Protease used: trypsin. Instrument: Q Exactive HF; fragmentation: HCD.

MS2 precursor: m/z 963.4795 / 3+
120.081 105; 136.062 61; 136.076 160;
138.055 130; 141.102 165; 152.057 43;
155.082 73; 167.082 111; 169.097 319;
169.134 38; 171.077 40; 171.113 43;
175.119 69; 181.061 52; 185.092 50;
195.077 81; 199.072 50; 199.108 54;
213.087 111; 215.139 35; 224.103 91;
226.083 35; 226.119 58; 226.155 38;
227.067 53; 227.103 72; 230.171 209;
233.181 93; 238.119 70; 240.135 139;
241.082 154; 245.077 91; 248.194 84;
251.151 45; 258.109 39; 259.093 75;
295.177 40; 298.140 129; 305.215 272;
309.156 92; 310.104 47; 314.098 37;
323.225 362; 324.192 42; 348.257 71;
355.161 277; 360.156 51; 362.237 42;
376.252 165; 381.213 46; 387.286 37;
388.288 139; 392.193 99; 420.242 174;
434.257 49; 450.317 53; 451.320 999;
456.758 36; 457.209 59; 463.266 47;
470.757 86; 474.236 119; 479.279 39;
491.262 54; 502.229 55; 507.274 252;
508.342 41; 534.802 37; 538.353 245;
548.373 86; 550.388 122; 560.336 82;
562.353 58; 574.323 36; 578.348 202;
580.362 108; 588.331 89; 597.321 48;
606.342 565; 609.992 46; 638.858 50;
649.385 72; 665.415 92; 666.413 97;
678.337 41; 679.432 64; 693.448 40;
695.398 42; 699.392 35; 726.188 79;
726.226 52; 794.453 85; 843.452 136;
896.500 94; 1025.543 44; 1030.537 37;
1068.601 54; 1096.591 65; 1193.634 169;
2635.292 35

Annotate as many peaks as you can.
120.081 (F immonium); 240.135 (internal-PAA); 258.109 (internal-AAD); 298.140 (internal-PAE); 305.215 (intact tag); 355.161 (internal-PAAD); 360.156 (internal-DFP); 420.242 (b(1)); 451.320 (y(1)); 479.279 (a(2)); 502.229 (internal-PAADF); 507.274 (b(2)); 538.353 (y(2)); 578.348 (a(3)); 588.331 (b(3)-H2O); 597.321 (y(8)²⁺); 606.342 (b(3)); 649.385 (y(3)-NH3); 666.413 (y(3)); 843.452 (b(6)-H3PO4); 896.500 (y(5)); 1025.543 (y(6)); 1096.591 (y(7)); 1193.634 (y(8))

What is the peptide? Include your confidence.
(+304.21)-DSVPAS(+79.97)PGVPAADFPAETEQSK(+304.21)
Estimated probability: 0.99

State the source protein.
DNA topoisomerase 2-alpha (Top2a, Q01320), residues 1383 to 1404.

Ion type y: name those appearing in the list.
y1, y2, y3, y5, y6, y7 and y8.

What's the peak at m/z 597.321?
The identity of the m/z 597.321 peak is y(8)²⁺: the last 8 residues (PAETEQSK), charge 2+.

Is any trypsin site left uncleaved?
Count: 0.